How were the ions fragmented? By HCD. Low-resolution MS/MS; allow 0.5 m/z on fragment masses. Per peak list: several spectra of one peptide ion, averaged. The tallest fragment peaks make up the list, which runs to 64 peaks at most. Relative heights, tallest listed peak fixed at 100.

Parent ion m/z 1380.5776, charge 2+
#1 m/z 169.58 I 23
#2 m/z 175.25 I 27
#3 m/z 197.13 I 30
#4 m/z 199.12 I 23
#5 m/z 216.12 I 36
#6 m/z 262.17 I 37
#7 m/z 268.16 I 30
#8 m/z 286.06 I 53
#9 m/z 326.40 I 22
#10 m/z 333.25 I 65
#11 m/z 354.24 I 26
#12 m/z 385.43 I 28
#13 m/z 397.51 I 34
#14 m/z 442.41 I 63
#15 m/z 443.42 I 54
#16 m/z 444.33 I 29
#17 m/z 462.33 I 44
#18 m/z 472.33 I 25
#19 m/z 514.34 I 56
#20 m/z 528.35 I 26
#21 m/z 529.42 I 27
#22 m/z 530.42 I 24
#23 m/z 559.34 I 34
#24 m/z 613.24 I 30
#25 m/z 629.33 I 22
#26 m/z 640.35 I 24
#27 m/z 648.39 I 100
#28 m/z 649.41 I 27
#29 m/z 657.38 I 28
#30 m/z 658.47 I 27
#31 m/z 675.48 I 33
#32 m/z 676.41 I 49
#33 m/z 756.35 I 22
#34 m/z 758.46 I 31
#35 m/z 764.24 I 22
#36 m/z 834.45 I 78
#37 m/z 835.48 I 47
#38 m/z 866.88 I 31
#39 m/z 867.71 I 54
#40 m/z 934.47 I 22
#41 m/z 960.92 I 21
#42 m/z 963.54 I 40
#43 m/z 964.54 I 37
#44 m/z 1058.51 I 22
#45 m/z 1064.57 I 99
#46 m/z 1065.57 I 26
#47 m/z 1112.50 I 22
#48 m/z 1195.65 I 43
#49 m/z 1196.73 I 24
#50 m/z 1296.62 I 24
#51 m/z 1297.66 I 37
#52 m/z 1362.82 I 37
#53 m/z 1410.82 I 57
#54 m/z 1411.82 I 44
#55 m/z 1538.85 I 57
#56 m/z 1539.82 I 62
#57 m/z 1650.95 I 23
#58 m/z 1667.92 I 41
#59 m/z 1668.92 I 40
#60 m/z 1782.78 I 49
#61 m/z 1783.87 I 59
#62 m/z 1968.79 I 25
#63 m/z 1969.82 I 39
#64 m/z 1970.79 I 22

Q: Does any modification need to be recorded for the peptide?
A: No reportable modification.

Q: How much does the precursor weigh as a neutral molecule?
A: Applying (m/z − 1.00728) × 2 yields 2759.141 Da.

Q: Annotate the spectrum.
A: 175.25 (y1), 262.17 (y2), 333.25 (y3), 462.33 (y4), 648.39 (y5), 834.45 (y7), 963.54 (y8), 1064.57 (y9), 1195.65 (y10), 1296.62 (y11), 1410.82 (y12), 1538.85 (y14), 1667.92 (y15), 1782.78 (y16), 1968.79 (y17), 216.12 (b2), 199.12 (b2-NH3), 472.33 (b5-NH3), 528.35 (b6-H2O), 529.42 (b6-NH3), 676.41 (b7-NH3), 649.41 (y5+i), 835.48 (y7+i), 1196.73 (y10+i), 1411.82 (y12+i), 1539.82 (y14+i), 1668.92 (y15+i), 1783.87 (y16+i)

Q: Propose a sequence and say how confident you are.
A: TNSEGGFVWDEGANTMTEGEWEASR (confident)